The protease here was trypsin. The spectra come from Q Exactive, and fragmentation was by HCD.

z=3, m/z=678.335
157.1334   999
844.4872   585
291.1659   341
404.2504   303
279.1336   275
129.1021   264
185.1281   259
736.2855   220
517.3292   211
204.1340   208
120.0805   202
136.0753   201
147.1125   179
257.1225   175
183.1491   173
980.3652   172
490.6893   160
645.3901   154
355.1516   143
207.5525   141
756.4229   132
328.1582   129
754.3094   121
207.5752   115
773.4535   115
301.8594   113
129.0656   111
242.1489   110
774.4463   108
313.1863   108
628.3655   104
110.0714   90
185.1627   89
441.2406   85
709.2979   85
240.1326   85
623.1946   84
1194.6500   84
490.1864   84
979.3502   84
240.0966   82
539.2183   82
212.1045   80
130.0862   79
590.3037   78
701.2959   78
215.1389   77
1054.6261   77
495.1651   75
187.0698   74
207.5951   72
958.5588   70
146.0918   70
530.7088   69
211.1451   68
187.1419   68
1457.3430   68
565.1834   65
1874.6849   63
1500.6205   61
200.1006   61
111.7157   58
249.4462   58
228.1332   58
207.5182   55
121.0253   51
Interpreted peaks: 147.1125 (y1), 204.1340 (y2), 291.1659 (y3), 404.2504 (y4), 517.3292 (y5), 645.3901 (y6), 773.4535 (y7), 844.4872 (y8), 1054.6261 (y10), 185.1281 (b2), 313.1863 (b3), 441.2406 (b4), 623.1946 (b5), 736.2855 (b6), 129.1021 (y1-H2O), 130.0862 (y1-NH3), 628.3655 (y6-NH3), 756.4229 (y7-NH3), 157.1334 (a2), 183.1491 (PL-CO internal), 200.1006 (AQ internal), 211.1451 (PL internal), 212.1045 (NP internal), 242.1489 (IQ internal), 257.1225 (QQ internal), 328.1582 (AQQ internal)
Potential peptides:
  AIQQEIENPLAQQILSGK with an iron(III) ion in place of three protons (+52.911 Da) (unlocalised) (confidence 0.90)
Observed mass: 2031.983 Da